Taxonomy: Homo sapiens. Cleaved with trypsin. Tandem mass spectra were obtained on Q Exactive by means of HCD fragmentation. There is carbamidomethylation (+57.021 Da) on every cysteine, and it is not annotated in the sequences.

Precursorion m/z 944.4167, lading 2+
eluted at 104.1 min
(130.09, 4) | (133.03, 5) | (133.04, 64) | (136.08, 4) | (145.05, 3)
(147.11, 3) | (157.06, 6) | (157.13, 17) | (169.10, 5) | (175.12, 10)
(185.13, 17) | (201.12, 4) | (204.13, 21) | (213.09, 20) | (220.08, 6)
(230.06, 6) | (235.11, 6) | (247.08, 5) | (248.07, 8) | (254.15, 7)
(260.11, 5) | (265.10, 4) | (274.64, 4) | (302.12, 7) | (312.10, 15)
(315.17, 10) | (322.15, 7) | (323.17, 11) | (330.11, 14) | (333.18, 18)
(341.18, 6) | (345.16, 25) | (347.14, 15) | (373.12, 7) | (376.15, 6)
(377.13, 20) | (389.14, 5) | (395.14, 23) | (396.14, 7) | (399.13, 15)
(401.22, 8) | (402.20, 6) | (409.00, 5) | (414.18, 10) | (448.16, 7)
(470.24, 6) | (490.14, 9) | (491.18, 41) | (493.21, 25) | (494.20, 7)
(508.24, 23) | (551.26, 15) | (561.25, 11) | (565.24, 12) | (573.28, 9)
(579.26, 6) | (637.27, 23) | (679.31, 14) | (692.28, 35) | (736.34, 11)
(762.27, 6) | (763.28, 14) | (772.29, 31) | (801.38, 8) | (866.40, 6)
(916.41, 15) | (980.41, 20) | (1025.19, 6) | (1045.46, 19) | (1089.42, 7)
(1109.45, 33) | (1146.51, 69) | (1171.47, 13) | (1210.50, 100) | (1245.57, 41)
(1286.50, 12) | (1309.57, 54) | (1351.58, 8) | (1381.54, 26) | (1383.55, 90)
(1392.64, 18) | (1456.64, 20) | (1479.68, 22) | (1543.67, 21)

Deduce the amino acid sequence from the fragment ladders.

The neutral mass of the precursor (m/z 944.4167, 2+) is 1886.819 Da.

y ions read from the C-terminal end; the starting point is water plus a proton (19.018):
y1 175.12: +156.10 = R
y2 322.15: +147.03 = M(+15.99)
y3 508.24: +186.09 = W
y4 637.27: +129.03 = E
y5 736.34: +99.07 = V
y7 980.41: +244.07 = a gap that may be D + E, or M(+15.99) + P (this step gives no order)
y8 1109.45: +129.04 = E
y9 1210.50: +101.05 = T
y10 1309.57: +99.07 = V
y11 1456.64: +147.07 = F
y12 1543.67: +87.03 = S
MH+ minus the last y ion: 344.16 = an open gap

b ions read from the N-terminal end; the starting point is a proton (1.007):
b2 185.13: +184.12 = a gap that may be A + L/I (this step gives no order)
b3 345.16: +160.03 = C(+57.02)
b5 579.26: +234.10 = a gap that may be A + Y, or F + S, or H + P (this step gives no order)

Reading, N- to C-terminus: [184.12]CSFVTE[244.07]VEWM[+15.9949]R (unresolved stretches are given as masses).

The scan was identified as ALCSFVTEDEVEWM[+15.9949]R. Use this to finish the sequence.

AL accounts for the 184.12 gap (calc. 184.121).
DE accounts for the 244.07 gap (calc. 244.070).
The peptide's calculated mass is 1886.818 Da.

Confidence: confident, 99%
Identified fragments: y1 (175.12); y2 (322.15); y3 (508.24); y4 (637.27); y5 (736.34); y7 (980.41); y8 (1109.45); y9 (1210.50); y10 (1309.57); y11 (1456.64); y12 (1543.67); b2 (185.13); b3 (345.16); b5 (579.26); y4-CH4SO (573.28); y7-CH4SO (916.41); y8-CH4SO (1045.46); y9-CH4SO (1146.51); y10-CH4SO (1245.57); y11-CH4SO (1392.64); y12-CH4SO (1479.68); b4-H2O (414.18); b5-H2O (561.25); a2 (157.13); a5 (551.26); internal CSF-H2O (377.13); internal CSF (395.14); internal CSFV (494.20); imm. C(cam) (133.04)